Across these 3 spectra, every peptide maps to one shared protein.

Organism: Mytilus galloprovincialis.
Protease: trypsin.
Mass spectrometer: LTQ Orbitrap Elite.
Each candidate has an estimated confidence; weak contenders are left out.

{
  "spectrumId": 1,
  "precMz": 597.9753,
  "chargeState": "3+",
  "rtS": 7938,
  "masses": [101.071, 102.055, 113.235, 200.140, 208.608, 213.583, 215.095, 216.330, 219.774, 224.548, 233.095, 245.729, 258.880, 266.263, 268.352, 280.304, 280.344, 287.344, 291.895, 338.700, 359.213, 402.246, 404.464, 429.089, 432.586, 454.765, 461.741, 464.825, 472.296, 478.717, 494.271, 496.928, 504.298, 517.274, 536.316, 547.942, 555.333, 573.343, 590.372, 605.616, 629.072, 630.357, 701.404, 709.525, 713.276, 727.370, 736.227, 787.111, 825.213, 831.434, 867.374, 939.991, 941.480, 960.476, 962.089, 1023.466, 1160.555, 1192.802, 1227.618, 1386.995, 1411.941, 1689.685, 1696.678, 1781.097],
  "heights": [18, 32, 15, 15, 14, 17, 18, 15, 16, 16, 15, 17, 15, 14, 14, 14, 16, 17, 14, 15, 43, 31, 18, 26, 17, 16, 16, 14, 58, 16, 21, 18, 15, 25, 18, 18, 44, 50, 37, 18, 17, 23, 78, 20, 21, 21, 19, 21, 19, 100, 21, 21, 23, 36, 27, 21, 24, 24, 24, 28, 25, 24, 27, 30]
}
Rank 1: (tmt)-EITQMESNIDNLR [very high]
Assignments:
* 402.25 = y3
* 517.27 = y4
* 630.36 = y5
* 831.43 = y7
* 960.48 = y8
* 359.21 = b1
* 472.30 = b2
* 573.34 = b3
* 701.40 = b4
* 727.37 = y6-NH3
* 555.33 = b3-H2O
* 101.07 = Imm-Q
* 102.06 = Imm-E

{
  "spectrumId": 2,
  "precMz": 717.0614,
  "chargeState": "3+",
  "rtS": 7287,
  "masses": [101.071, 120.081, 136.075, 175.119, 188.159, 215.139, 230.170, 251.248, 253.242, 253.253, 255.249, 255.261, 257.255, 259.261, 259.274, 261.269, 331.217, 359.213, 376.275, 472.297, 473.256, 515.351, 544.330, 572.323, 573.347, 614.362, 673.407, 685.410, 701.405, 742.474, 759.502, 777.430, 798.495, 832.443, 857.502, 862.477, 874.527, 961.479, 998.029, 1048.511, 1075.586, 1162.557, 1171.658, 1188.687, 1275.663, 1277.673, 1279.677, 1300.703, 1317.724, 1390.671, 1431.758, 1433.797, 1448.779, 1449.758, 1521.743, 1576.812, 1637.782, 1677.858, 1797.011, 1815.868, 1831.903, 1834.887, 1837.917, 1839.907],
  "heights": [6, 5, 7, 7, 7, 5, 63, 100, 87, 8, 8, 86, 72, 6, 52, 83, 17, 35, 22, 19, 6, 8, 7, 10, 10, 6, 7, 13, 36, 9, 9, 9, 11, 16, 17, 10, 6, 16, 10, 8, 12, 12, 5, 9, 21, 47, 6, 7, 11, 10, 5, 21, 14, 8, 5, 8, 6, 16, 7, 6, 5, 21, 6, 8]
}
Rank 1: (tmt)-EITQMESNIDNLRK(tmt) [very high]
Assignments:
* 376.28 = y1
* 759.50 = y4
* 874.53 = y5
* 1188.69 = y8
* 1317.72 = y9
* 1448.78 = y10
* 1576.81 = y11
* 1677.86 = y12
* 359.21 = b1
* 472.30 = b2
* 573.35 = b3
* 701.41 = b4
* 832.44 = b5
* 961.48 = b6
* 1048.51 = b7
* 1162.56 = b8
* 1275.66 = b9
* 1390.67 = b10
* 515.35 = y2-NH3
* 742.47 = y4-NH3
* 857.50 = y5-NH3
* 1171.66 = y8-NH3
* 1300.70 = y9-NH3
* 1431.76 = y10-NH3
* 331.22 = a1
* 673.41 = a4
* 101.07 = Imm-Q
* 230.17 = cleaved tag

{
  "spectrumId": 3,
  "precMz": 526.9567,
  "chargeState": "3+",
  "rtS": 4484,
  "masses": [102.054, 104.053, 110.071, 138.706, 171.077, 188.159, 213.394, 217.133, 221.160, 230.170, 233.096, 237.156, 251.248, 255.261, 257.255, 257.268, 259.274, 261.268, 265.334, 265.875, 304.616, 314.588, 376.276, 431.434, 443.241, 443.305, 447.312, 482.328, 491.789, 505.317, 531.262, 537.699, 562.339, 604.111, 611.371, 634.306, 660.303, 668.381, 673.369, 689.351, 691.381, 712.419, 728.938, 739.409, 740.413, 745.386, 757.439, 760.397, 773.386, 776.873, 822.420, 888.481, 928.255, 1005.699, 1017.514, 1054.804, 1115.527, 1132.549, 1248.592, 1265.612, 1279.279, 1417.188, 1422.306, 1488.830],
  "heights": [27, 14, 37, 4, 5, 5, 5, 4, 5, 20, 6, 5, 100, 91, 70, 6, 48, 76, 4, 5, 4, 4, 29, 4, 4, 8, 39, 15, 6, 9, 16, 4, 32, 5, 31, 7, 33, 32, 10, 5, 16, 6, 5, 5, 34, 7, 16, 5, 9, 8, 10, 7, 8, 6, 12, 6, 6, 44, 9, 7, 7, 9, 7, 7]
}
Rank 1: (tmt)-RIEEMEDAK(tmt) [very high]
Assignments:
* 376.28 = y1
* 447.31 = y2
* 562.34 = y3
* 691.38 = y4
* 822.42 = y5
* 757.44 = b4
* 888.48 = b5
* 1017.51 = b6
* 1132.55 = b7
* 673.37 = y4-H2O
* 482.33 = b2-NH3
* 611.37 = b3-NH3
* 740.41 = b4-NH3
* 1115.53 = b7-NH3
* 102.05 = Imm-E
* 104.05 = Imm-M
* 230.17 = cleaved tag

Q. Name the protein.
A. Tektin (MGAL_10B089700, A0A8B6FPY5).

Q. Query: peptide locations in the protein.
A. RIEEMEDAK (309-317), EITQMESNIDNLR (330-342), EITQMESNIDNLRK (330-343).

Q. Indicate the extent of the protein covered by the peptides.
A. A total of 23 of 449 residues (5%).